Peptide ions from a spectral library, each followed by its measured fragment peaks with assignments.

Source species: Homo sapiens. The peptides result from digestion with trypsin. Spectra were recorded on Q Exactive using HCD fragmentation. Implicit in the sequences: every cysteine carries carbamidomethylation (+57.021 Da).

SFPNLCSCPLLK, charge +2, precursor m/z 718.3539
110.071 16
115.086 3
120.080 13 imm(F)
122.071 13
129.102 11 y1-H2O
130.086 6 y1-NH3
133.043 6 imm(C(cam))
136.075 4
141.102 4
143.118 2
147.112 12 y1
150.066 2
155.081 3
162.090 3
167.081 8
169.096 5
175.118 12
183.148 5 int. PL-CO
184.108 6 int. PN-CO
185.092 3
195.112 3
200.139 3 int. NL-CO
207.112 33 a2
211.143 6 int. PL
212.102 28 int. PN
215.138 2
225.847 3
228.134 2 int. NL
235.107 7 b2
248.069 2 int. CS
260.197 7 y2
266.149 8
268.164 2
269.138 4
297.134 3
325.186 11 int. PNL
337.223 7
353.180 2
365.217 11
371.174 2 int. CPL
390.090 2
470.332 10 y4
485.220 2
533.309 2
555.220 2
559.285 2 b5
592.794 5 y10-NH3^2+
601.215 2
601.305 100 y10^2+
630.365 3 y5
686.336 2
689.398 5
709.841 3 precursor-NH3^2+
732.280 2 int. PNLCSC
746.420 3
765.368 3
877.423 16 y7
990.506 10 y8
1087.536 2
1104.550 7 y9
1137.529 4
1201.601 13 y10
1284.593 2
1339.605 3
ID confidence: 0.99